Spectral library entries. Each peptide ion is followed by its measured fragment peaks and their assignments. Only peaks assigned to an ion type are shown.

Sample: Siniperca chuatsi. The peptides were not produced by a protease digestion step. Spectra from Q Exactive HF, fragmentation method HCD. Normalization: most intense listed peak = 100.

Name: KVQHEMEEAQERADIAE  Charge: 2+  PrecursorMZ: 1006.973
mass: 110.072 relInt: 19 assignment: Imm-H
mass: 210.161 relInt: 11 assignment: b2-H2O
mass: 228.171 relInt: 11 assignment: b2
mass: 249.098 relInt: 25 assignment: internal HE-H2O
mass: 266.124 relInt: 22 assignment: internal QH
mass: 267.107 relInt: 15 assignment: internal HE
mass: 338.218 relInt: 32 assignment: b3-H2O
mass: 339.199 relInt: 14 assignment: b3-NH3
mass: 356.229 relInt: 45 assignment: b3
mass: 395.167 relInt: 18 assignment: internal QHE
mass: 465.292 relInt: 11 assignment: a4
mass: 493.288 relInt: 48 assignment: b4
mass: 622.330 relInt: 46 assignment: b5
mass: 674.347 relInt: 32 assignment: y6
mass: 748.355 relInt: 11 assignment: b12++
mass: 753.365 relInt: 20 assignment: b6
mass: 783.869 relInt: 10 assignment: b13++
mass: 803.393 relInt: 17 assignment: y7
mass: 820.362 relInt: 13 assignment: y14-H2O++
mass: 829.357 relInt: 37 assignment: y14++
mass: 841.383 relInt: 100 assignment: b14++
mass: 882.415 relInt: 21 assignment: b7
mass: 884.382 relInt: 56 assignment: y15-H2O++
mass: 884.881 relInt: 70 assignment: y15-NH3++
mass: 893.386 relInt: 20 assignment: y15++
mass: 897.926 relInt: 43 assignment: b15++
mass: 931.446 relInt: 20 assignment: y8
mass: 933.444 relInt: 62 assignment: b16++
mass: 997.971 relInt: 43 assignment: precursor-H2O++
mass: 998.462 relInt: 75 assignment: precursor-NH3++
mass: 1002.487 relInt: 41 assignment: y9
mass: 1011.459 relInt: 20 assignment: b8
mass: 1082.488 relInt: 13 assignment: b9
mass: 1131.526 relInt: 38 assignment: y10
mass: 1260.571 relInt: 35 assignment: y11
mass: 1391.610 relInt: 71 assignment: y12
mass: 1520.656 relInt: 59 assignment: y13
mass: 1657.714 relInt: 54 assignment: y14
Estimated probability: 99%

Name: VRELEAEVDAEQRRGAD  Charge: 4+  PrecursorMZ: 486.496
mass: 102.055 relInt: 95 assignment: Imm-E
mass: 120.081 relInt: 33 assignment: b2-NH3++
mass: 134.045 relInt: 18 assignment: y1
mass: 239.151 relInt: 14 assignment: b2-NH3
mass: 351.686 relInt: 25 assignment: y6++
mass: 357.222 relInt: 14 assignment: a3
mass: 385.220 relInt: 40 assignment: b3
mass: 451.725 relInt: 94 assignment: y8++
mass: 470.310 relInt: 11 assignment: a4
mass: 498.304 relInt: 44 assignment: b4
mass: 509.239 relInt: 100 assignment: y9++
mass: 528.280 relInt: 12 assignment: internal RELE
mass: 558.774 relInt: 99 assignment: y10++
mass: 599.350 relInt: 16 assignment: a5
mass: 614.289 relInt: 39 assignment: y11-H2O++
mass: 623.296 relInt: 64 assignment: y11++
mass: 627.347 relInt: 65 assignment: b5
mass: 658.813 relInt: 49 assignment: y12++
mass: 698.384 relInt: 28 assignment: b6
mass: 827.428 relInt: 21 assignment: b7
Estimated probability: 99%